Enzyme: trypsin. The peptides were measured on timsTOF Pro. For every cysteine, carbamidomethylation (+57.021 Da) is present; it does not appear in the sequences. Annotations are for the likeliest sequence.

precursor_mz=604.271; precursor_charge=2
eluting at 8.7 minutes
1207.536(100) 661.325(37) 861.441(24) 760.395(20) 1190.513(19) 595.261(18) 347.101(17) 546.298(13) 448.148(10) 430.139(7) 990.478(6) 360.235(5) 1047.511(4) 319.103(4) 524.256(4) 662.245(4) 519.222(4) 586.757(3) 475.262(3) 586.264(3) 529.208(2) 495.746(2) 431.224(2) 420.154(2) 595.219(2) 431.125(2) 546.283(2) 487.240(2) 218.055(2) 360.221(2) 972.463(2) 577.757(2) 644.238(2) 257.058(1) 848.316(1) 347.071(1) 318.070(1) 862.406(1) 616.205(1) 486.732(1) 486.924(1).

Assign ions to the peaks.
[(319.103, "a3"), (347.101, "b3"), (360.235, "y3"), (420.154, "a4"), (430.139, "b4-H2O"), (431.224, "y8²⁺"), (448.148, "b4"), (475.262, "y4"), (495.746, "y9²⁺"), (524.256, "y10²⁺"), (529.208, "b5-H2O"), (546.298, "y5"), (595.261, "precursor-H2O²⁺"), (644.238, "b6-H2O"), (661.325, "y6"), (662.245, "b6"), (760.395, "y7"), (861.441, "y8"), (990.478, "y9"), (1047.511, "y10"), (1207.536, "precursor")]

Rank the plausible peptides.
CGETVDADGKR 99%

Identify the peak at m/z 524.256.
At m/z 524.256 the ion is y10²⁺, which denotes the last 10 residues (GETVDADGKR), charge 2+.

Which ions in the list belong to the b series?
b3, b4 and b6.

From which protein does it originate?
Probable glycine dehydrogenase (decarboxylating) subunit 1 (gcvPA, B8H4V4), residues 293 to 303.

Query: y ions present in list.
y3, y4, y5, y6, y7, y8, y9 and y10.